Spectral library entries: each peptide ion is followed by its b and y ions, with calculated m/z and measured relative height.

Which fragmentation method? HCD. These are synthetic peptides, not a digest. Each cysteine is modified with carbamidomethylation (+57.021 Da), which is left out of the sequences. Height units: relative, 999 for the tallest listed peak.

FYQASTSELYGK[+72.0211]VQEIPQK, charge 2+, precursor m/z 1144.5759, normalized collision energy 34
{147.113, 41} [y_1]; {275.171, 84} [y_2]; {311.139, 128} [b_2]; {372.224, 999} [y_3];
{439.198, 211} [b_3]; {485.308, 134} [y_4]; {510.235, 70} [b_4]; {742.409, 62} [y_6];
{841.478, 85} [y_7]; {1098.615, 143} [y_9]; {1261.679, 74} [y_10]; {1374.763, 52} [y_11];
{1503.805, 44} [y_12]; {1546.742, 94} [b_13]; {1590.837, 61} [y_13]

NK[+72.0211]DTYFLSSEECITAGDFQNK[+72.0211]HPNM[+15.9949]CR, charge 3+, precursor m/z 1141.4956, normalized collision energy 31
{175.119, 352} [y_1]; {241.596, 29} [y_3 2+]; {315.166, 999} [b_2]; {335.150, 14} [y_2];
{421.190, 14} [b_6 2+]; {430.193, 413} [b_3]; {482.185, 31} [y_3]; {515.732, 47} [y_7 2+];
{531.241, 327} [b_4]; {796.341, 121} [y_12 2+]; {841.373, 117} [b_6]; {954.457, 192} [b_7];
{1139.994, 24} [b_19 2+]; {1147.983, 53} [y_18 2+]; {1257.563, 43} [b_10]; {1386.606, 40} [b_11];
{1471.151, 114} [b_24 2+]; {1554.660, 130} [y_25 2+]

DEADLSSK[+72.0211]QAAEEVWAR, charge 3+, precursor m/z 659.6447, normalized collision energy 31
{175.119, 999} [y_1]; {216.621, 27} [y_3 2+]; {245.077, 913} [b_2]; {246.156, 141} [y_2];
{395.198, 112} [y_6 2+]; {431.141, 204} [b_4]; {432.235, 248} [y_3]; {531.304, 213} [y_4];
{544.225, 243} [b_5]; {559.254, 38} [b_10 2+]; {594.773, 382} [b_11 2+]; {631.257, 93} [b_6];
{789.389, 158} [y_6]; {860.426, 342} [y_7]; {918.405, 121} [b_8]; {931.450, 650} [y_16 2+];
{931.463, 650} [y_8]; {1059.522, 255} [y_9]; {1188.538, 425} [b_11]; {1433.702, 12} [y_12]

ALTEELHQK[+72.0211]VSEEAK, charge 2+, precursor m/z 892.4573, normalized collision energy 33
{147.113, 427} [y_1]; {185.128, 423} [b_2]; {218.150, 772} [y_2]; {286.176, 267} [b_3];
{347.193, 262} [y_3]; {415.219, 97} [b_4]; {476.235, 179} [y_4]; {544.261, 303} [b_5];
{561.793, 51} [b_9 2+]; {563.267, 702} [y_5]; {564.288, 318} [y_9 2+]; {611.327, 30} [b_10 2+];
{620.830, 108} [y_10 2+]; {657.345, 120} [b_6]; {662.336, 323} [y_6]; {685.352, 126} [y_11 2+];
{749.873, 131} [y_12 2+]; {794.404, 366} [b_7]; {800.397, 542} [y_13 2+]; {856.939, 147} [y_14 2+];
{862.452, 543} [y_7]; {922.463, 403} [b_8]; {990.510, 510} [y_8]; {1122.579, 545} [b_9];
{1127.569, 999} [y_9]; {1221.647, 455} [b_10]; {1240.653, 347} [y_10]; {1308.679, 136} [b_11];
{1369.696, 210} [y_11]; {1437.722, 94} [b_12]; {1498.738, 167} [y_12]; {1566.765, 270} [b_13];
{1599.786, 119} [y_13]; {1637.802, 93} [b_14]

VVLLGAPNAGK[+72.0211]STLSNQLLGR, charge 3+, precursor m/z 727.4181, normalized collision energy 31
{175.119, 548} [y_1]; {199.144, 999} [b_2]; {232.140, 514} [y_2]; {312.228, 520} [b_3];
{345.224, 168} [y_3]; {425.312, 48} [b_4]; {450.767, 17} [y_8 2+]; {458.309, 107} [y_4];
{501.291, 24} [y_9 2+]; {553.371, 164} [b_6]; {673.375, 29} [y_12 2+]; {700.410, 124} [y_6];
{787.442, 753} [y_7]; {814.442, 350} [y_15 2+]; {849.960, 20} [y_16 2+]; {892.525, 39} [b_10];
{900.526, 513} [y_8]; {1001.574, 347} [y_9]; {1003.568, 12} [b_20 2+]; {1088.606, 323} [y_10];
{1092.641, 39} [b_11]; {1179.673, 117} [b_12]; {1288.722, 82} [y_11]; {1345.743, 213} [y_12];
{1416.781, 6} [y_13]; {1480.837, 12} [b_15]; {1530.823, 11} [y_14]; {1627.876, 30} [y_15]

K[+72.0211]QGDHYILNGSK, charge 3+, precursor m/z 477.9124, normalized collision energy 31
{147.113, 688} [y_1]; {234.145, 197} [y_2]; {251.119, 131} [b_4 2+]; {259.650, 25} [y_5 2+];
{291.166, 324} [y_3]; {316.192, 23} [y_6 2+]; {319.648, 462} [b_5 2+]; {329.182, 472} [b_2];
{386.203, 60} [b_3]; {397.724, 61} [y_7 2+]; {401.180, 427} [b_6 2+]; {405.209, 474} [y_4];
{457.722, 147} [b_7 2+]; {466.253, 778} [y_8 2+]; {501.230, 191} [b_4]; {514.264, 23} [b_8 2+];
{518.293, 869} [y_5]; {523.767, 10} [y_9 2+]; {552.278, 898} [y_10 2+]; {571.285, 38} [b_9 2+];
{599.796, 102} [b_10 2+]; {616.307, 127} [y_11 2+]; {631.377, 999} [y_6]; {638.289, 649} [b_5];
{794.441, 515} [y_7]; {801.353, 158} [b_6]; {914.437, 124} [b_7]; {931.500, 39} [y_8];
{1027.521, 18} [b_8]; {1046.526, 13} [y_9]

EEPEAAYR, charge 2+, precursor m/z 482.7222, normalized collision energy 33
{175.119, 999} [y_1]; {259.092, 750} [b_2]; {338.182, 135} [y_2]; {409.219, 180} [y_3];
{480.257, 126} [y_4]; {609.299, 154} [y_5]